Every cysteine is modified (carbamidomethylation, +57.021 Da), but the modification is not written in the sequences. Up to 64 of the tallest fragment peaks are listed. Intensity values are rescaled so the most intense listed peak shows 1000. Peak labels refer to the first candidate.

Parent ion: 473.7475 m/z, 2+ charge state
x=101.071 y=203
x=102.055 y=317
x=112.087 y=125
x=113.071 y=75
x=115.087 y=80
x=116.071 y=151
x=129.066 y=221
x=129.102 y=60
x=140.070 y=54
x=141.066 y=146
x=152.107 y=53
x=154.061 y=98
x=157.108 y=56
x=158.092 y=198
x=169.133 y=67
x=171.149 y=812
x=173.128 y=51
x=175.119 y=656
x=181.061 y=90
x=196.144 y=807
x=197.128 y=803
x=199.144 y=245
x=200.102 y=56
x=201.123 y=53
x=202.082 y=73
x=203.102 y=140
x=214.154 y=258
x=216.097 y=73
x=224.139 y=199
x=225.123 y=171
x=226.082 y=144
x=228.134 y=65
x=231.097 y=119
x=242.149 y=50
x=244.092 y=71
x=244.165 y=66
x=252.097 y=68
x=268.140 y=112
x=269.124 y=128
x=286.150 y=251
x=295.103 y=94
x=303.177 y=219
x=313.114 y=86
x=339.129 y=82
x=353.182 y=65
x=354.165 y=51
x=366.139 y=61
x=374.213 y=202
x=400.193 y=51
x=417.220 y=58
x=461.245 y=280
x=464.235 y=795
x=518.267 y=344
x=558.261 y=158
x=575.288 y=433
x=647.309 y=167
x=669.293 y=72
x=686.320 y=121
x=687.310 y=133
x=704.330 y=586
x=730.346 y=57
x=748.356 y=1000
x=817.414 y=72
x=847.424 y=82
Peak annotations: 101.071 immonium Q, 102.055 immonium E, 112.087 immonium R-NH3, 157.108 y1-H2O, 158.092 y1-NH3, 171.149 a2, 175.119 y1, 199.144 b2, 286.150 y2-NH3, 303.177 y2, 400.193 y3-NH3, 417.220 y3, 518.267 y4, 647.309 y5, 730.346 y6-H2O, 748.356 y6, 847.424 y7
Best hit: VVTETNQR (0.90)
Elemental formula: C38H67N13O15
Theoretical neutral mass: 945.4880 Da
Precursor error: -7.9 ppm
Bond coverage: 7 of 7
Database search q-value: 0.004
Neutral mass: 945.480 Da

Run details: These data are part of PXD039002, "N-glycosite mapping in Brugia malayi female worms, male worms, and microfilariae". The origin of the sample is Brugia malayi. The study maps N-linked glycosylation sites across the proteome of the filarial parasite Brugia malayi at three host stages: adult female worms, adult male worms and microfilariae. Tryptic peptides were deglycosylated with PNGase F in 18O water, either without enrichment (total) or after Fbs1-GYR enrichment of N-glycopeptides. Each stage sample was a pooled lysate analysed in technical triplicate. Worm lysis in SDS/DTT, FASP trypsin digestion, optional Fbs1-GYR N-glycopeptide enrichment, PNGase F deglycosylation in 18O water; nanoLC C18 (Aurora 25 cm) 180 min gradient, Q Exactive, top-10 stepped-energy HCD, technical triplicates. Protein digestion was performed with trypsin. MS/MS on Q Exactive, fragmentation by HCD.